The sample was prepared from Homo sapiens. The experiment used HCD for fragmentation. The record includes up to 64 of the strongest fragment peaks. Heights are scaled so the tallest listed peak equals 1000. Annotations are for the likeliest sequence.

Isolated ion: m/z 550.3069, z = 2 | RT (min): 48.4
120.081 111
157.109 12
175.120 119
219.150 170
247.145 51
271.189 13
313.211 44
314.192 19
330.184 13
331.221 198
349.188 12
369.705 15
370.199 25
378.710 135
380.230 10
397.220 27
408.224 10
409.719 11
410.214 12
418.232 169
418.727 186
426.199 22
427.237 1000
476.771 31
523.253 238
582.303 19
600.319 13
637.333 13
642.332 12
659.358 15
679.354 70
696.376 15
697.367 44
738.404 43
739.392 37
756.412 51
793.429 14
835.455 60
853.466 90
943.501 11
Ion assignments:
- Imm-F, 120.081
- y1-18, 157.109
- y1, 175.120
- a2, 219.150
- b2, 247.145
- y2-18, 313.211
- y2-17, 314.192
- y5(2+), 330.184
- y2, 331.221
- y6-18(2+), 369.705
- y6-17(2+), 370.199
- y6(2+), 378.710
- internal VPPN, 408.224
- y7-18(2+), 418.232
- y7-17(2+), 418.727
- internal PNVD, 426.199
- y7(2+), 427.237
- y8(2+), 476.771
- internal PPNVD, 523.253
- internal PNVDR, 582.303
- b6-17, 637.333
- y5-17, 642.332
- y5, 659.358
- internal PPNVDR, 679.354
- y6-18, 738.404
- y6-17, 739.392
- y6, 756.412
- y7-18, 835.455
- y7, 853.466
Putative peptide: FVPPNVDRR
ID confidence: 0.99
Theoretical neutral mass: 1098.5934 Da
Precursor error: +5.3 ppm
Intensity explained: 94%
Bonds covered: 6 of 8
Neutral mass: 1098.599 Da